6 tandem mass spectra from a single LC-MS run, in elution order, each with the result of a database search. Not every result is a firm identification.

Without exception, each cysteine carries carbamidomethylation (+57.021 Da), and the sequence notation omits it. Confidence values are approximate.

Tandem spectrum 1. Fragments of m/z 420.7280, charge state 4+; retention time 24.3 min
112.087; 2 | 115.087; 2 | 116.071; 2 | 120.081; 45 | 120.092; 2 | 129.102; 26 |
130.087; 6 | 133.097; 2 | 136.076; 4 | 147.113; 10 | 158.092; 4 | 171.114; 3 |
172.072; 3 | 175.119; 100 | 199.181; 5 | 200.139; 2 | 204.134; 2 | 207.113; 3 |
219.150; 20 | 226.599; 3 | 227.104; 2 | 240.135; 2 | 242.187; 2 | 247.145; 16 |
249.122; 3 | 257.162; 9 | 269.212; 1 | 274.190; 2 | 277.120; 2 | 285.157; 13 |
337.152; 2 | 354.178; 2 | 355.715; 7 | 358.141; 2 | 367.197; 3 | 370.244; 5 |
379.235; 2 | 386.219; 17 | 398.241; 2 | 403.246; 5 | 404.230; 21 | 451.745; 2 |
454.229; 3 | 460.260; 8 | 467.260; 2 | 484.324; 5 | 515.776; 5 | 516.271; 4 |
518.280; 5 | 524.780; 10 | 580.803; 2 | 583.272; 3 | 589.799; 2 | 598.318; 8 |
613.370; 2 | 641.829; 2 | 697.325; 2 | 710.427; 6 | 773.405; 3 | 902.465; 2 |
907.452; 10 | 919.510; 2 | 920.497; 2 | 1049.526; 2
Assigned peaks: 147.113: y1; 403.246: y6(2+); 919.510: y7; 460.260: y7(2+); 524.780: y8(2+); 598.318: y9(2+); 641.829: y10(2+); 171.114: b2; 285.157: b3; 398.241: b4; 129.102: y1-H2O; 130.087: y1-NH3; 451.745: y7-NH3(2+); 516.271: y8-NH3(2+); 589.799: y9-NH3(2+); 467.260: b5-H2O; 257.162: a3; 370.244: a4; 112.087: Imm-R-NH3; 120.081: Imm-F; 136.076: Imm-Y
ID: IGNLSFQ[Deamidated]NYRPNKK
Confidence in the match: high
Close rivals: IGNLSFQN[Deamidated]YRPNKK - very low
The doubt is over which residue is modified.
Chemical formula: C75H118N22O22
Precursor error: +2.3 ppm
Share of listed intensity explained: 37%
Backbone bonds with an ion: 8 of 13

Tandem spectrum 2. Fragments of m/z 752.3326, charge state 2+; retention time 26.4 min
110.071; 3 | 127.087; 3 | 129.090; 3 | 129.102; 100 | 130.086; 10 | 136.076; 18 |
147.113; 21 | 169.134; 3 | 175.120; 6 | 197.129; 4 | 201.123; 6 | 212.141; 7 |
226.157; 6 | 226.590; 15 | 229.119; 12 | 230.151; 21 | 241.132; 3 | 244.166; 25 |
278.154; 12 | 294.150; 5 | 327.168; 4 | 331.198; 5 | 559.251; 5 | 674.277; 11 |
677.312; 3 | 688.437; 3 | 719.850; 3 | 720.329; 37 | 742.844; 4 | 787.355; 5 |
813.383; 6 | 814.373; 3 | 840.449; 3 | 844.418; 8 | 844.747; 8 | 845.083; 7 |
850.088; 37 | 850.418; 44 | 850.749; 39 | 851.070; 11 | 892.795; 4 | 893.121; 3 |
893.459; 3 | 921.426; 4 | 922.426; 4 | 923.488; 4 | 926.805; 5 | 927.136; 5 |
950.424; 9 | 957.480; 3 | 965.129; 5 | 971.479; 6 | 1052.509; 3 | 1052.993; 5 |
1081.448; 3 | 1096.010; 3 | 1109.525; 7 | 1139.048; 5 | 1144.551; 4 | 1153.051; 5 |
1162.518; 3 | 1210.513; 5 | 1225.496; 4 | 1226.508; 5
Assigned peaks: 147.113: y1; 278.154: y2; 559.251: b5; 674.277: b6; 787.355: b7; 950.424: b8; 1226.508: b10; 129.102: y1-H2O; 130.086: y1-NH3; 241.132: b2-NH3; 922.426: a8; 720.329: precursor-CH4SO(2+); 136.076: Imm-Y
ID: TREGN[Deamidated]DLYM[Oxidation]EMK
Confidence in the match: moderate
Close rivals: TREGN[Deamidated]DLYMEM[Oxidation]K - very low
The doubt is over which residue is modified.

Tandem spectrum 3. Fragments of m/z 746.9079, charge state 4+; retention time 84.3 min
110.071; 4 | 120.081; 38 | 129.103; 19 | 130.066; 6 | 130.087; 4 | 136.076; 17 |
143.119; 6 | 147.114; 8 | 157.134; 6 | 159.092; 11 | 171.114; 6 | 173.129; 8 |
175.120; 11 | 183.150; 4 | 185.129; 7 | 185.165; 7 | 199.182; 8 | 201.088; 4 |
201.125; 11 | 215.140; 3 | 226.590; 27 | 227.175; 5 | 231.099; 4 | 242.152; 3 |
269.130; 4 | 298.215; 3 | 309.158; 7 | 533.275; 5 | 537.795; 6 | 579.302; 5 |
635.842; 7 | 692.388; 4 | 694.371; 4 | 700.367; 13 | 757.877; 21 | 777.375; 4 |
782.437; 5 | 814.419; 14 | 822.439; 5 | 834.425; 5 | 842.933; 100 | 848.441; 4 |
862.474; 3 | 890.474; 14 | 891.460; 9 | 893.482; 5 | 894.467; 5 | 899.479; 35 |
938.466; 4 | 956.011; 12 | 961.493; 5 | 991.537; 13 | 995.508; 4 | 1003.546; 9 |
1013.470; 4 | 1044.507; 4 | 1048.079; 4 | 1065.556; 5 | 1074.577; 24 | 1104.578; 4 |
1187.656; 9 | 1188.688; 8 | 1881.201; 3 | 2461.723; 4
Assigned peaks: 175.120: y1; 579.302: y10(2+); 635.842: y11(2+); 700.367: y12(2+); 757.877: y13(2+); 814.419: y14(2+); 842.933: y15(2+); 899.479: y16(2+); 956.011: y17(2+); 991.537: y18(2+); 1048.079: y19(2+); 777.375: b6; 890.474: b7; 1003.546: b8; 1074.577: b9; 537.795: b9(2+); 1187.656: b10; 834.425: y15-NH3(2+); 862.474: a7; 143.119: internal LG-CO; 157.134: internal IA-CO; 171.114: internal LG; 173.129: internal LS-CO; 185.129: internal IA; 199.182: internal II-CO; 201.125: internal LS; 215.140: internal LT; 227.175: internal II; 242.152: internal LQ; 298.215: internal IIA; 136.076: Imm-Y
ID: YKELQDIIAILGLDELSEED[Dehydrated]RLTVAR
Confidence in the match: very low
Close rivals: YKELQDIIAILGLDELS[Dehydrated]EEDRLTVAR - very low
The doubt is over which residue is modified.

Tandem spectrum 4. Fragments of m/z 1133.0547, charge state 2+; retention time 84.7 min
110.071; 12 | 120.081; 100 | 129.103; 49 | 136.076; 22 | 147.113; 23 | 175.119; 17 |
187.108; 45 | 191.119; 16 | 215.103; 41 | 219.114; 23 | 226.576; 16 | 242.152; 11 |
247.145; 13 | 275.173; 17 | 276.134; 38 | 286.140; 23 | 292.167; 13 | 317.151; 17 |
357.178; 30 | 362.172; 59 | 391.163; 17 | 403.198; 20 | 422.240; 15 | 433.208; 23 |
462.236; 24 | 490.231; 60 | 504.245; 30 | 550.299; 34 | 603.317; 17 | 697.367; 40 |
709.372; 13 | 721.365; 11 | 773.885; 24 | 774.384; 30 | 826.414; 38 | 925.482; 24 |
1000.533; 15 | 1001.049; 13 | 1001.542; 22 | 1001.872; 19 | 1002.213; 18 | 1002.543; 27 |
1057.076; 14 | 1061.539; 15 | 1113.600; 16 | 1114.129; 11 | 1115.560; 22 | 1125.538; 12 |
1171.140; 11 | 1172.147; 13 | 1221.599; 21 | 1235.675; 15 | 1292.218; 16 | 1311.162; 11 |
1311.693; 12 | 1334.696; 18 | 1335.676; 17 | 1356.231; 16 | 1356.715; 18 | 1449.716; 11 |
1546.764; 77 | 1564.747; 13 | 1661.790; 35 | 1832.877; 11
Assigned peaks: 147.113: y1; 275.173: y2; 422.240: y3; 550.299: y5; 697.367: y6; 826.414: y7; 925.482: y8; 1335.676: y12; 774.384: y14(2+); 1832.877: y17; 215.103: b2; 362.172: b3; 433.208: b4; 490.231: b5; 603.317: b6; 129.103: y1-H2O; 187.108: a2; 462.236: a5; 242.152: internal AGI; 276.134: internal FAG; 286.140: internal GID; 357.178: internal AGID; 120.081: Imm-F
ID: DVFAGIDPDLDAQ[Ammonia-loss]VEFGAFQK
Confidence in the match: very low
Close rivals: none found

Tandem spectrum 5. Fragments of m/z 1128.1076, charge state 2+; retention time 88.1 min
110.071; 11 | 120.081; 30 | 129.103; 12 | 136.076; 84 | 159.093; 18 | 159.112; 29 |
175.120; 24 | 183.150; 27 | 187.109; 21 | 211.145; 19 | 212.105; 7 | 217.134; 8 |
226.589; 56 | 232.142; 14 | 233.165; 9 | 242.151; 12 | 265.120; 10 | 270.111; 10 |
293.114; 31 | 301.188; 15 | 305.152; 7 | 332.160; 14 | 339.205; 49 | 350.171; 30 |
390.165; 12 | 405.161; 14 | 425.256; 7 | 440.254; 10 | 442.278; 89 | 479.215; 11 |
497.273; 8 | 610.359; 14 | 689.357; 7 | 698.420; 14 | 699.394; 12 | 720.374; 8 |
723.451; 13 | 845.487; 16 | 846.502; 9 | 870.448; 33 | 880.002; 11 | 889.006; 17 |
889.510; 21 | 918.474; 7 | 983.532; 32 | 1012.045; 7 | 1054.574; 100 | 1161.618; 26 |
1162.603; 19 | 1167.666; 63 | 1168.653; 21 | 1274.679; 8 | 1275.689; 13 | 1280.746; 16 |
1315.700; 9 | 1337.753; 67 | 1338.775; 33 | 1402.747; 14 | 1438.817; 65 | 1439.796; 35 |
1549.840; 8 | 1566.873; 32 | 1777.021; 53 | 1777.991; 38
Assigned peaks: 175.120: y1; 232.142: y2; 442.278: y4; 870.448: y8; 983.532: y9; 1054.574: y10; 1167.666: y11; 1280.746: y12; 1337.753: y13; 1438.817: y14; 1566.873: y15; 1777.021: y17; 889.006: y17(2+); 187.109: b2; 350.171: b3; 479.215: b4; 689.357: b6; 918.474: b8; 425.256: y4-NH3; 1549.840: y15-NH3; 880.002: y17-H2O(2+); 332.160: b3-H2O; 159.112: a2; 183.150: internal PL-CO; 211.145: internal PL; 242.151: internal LQ; 265.120: internal YE-CO; 293.114: internal YE; 339.205: internal PLQ; 390.165: internal YEP; 440.254: internal PLQT; 497.273: internal PLQTG; 610.359: internal PLQTGL; 136.076: Imm-Y; 889.510: y17(2+) 13C
ID: SVYEPLQTGLIAID[Dehydrated]SMIPIGR
Confidence in the match: moderate
Close rivals: SVYEPLQTGLIAIDS[Dehydrated]MIPIGR - very low
The doubt is over which residue is modified.

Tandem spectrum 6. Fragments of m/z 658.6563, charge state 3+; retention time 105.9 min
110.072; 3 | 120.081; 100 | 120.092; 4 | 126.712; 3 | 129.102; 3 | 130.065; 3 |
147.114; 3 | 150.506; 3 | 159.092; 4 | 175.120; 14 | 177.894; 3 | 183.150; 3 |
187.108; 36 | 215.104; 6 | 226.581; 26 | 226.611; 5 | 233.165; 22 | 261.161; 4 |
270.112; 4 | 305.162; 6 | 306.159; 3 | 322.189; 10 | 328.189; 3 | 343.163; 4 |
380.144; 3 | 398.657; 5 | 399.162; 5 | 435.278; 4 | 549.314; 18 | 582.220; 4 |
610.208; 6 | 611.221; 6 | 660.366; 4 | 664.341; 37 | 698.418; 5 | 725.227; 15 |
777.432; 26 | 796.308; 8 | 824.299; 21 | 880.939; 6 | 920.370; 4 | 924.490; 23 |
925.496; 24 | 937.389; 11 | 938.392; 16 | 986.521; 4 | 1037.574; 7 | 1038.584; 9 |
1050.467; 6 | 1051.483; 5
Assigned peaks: 175.120: y1; 322.189: y2; 435.278: y3; 549.314: y4; 664.341: y5; 777.432: y6; 924.490: y7; 1037.574: y8; 215.104: b2; 610.208: b5; 725.227: b6; 824.299: b7; 937.389: b8; 1050.467: b9; 305.162: y2-NH3; 920.370: b8-NH3; 187.108: a2; 796.308: a7; 233.165: internal LF-CO; 261.161: internal LF; 328.189: internal DVL; 343.163: internal QDV; 120.081: Imm-F; 925.496: y7 13C
ID: DVNEQDVLLFIDNIFR plus an aluminium ion in place of three protons (+23.958 Da), site not determined
Confidence in the match: high
Close rivals: none found

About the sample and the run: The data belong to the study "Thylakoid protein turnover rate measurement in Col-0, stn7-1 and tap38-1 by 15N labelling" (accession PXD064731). The origin of the sample is Arabidopsis thaliana. Thylakoid proteins reduced (TCEP), alkylated (iodoacetamide), trypsin in-solution digest, C18 desalting; nano-LC (Ultimate 3000, PepMap C18) on Orbitrap Exploris 240 with a long acetonitrile gradient; 15N metabolic labelling for turnover. Sample details: strain: Col-0; genotype: wild type; treatment: 15N metabolic labelling. Enzyme used for proteolysis: trypsin. The measurements used Orbitrap Exploris 240 as the mass spectrometer and HCD for fragmentation.